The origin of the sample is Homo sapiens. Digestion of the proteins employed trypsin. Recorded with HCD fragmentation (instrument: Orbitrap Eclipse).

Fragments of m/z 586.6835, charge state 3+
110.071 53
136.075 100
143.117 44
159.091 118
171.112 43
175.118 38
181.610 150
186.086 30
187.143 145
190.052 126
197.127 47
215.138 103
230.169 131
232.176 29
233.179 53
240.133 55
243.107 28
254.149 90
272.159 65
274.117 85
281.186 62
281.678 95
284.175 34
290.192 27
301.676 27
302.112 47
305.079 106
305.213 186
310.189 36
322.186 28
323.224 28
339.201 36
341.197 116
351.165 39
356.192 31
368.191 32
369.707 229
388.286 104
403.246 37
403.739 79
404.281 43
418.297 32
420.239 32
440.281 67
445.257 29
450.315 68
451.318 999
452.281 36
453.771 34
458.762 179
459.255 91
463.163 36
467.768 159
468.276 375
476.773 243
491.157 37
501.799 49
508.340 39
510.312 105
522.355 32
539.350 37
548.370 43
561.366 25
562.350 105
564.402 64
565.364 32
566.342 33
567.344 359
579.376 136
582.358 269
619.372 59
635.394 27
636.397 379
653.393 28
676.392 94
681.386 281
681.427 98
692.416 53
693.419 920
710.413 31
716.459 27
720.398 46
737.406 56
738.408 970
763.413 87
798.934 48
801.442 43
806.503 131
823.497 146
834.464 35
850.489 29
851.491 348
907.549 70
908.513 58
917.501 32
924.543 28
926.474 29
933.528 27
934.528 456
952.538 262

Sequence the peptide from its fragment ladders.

From precursor m/z 586.6835 and charge 3+, the neutral mass comes to 1757.029 Da.

y series, read from the C-terminus, starting from water plus a proton (19.018):
y1 451.318: +432.300 = K(+304.21)
y2 579.376: +128.058 = Q
y3 636.397: +57.021 = G
y4 693.419: +57.022 = G
y5 806.503: +113.084 = L/I
y6 907.549: +101.046 = T
From the final y ion to the whole peptide (MH+): 850.49 = a stretch that the mass alone does not identify

b-ion ladder, read starting at the N-terminus, from a single proton (1.007):
b1 468.276: +467.269 = Y with the terminal +304.21
b2 567.344: +99.068 = V
b3 681.386: +114.042 = N
b4 738.408: +57.022 = G
b5 851.491: +113.083 = L/I
b6 952.538: +101.047 = T

The match is the peptide [+304.2071]-YVNGLTLGGQK[+304.2071]. Its calculated mass is 1757.033 Da. The steps do not tell L from I, so the letters chosen there are not shown by the ladders.

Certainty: 99%
Peaks accounted for: 451.318 = y1, 738.408 = b4, 693.419 = y4, 934.528 = b6-18, 636.397 = y3, 468.276 = b1, 567.344 = b2, 851.491 = b5, 681.386 = b3, 952.538 = b6, 305.213 = tag ion, 823.497 = a5, 187.143 = int(LT-28), 579.376 = y2, 806.503 = y5, 562.350 = y2-17, 215.138 = int(LT), 136.075 = imm Y, 281.678 = y2-17(2+), 676.392 = y4-17, 254.149 = int(GLT-18), 907.549 = y6, 440.281 = a1, 272.159 = int(GLT), 619.372 = y3-17, 197.127 = int(LT-18), 720.398 = b4-18, 143.117 = int(GL-28), 171.112 = int(GL), 539.350 = a2, 310.189 = y3-17(2+), 834.464 = b5-17, 710.413 = a4, 356.192 = int(LGGQ), 186.086 = int(GQ), 243.107 = int(GGQ), 653.393 = a3, 924.543 = a6, 290.192 = y2(2+), 561.366 = y2-18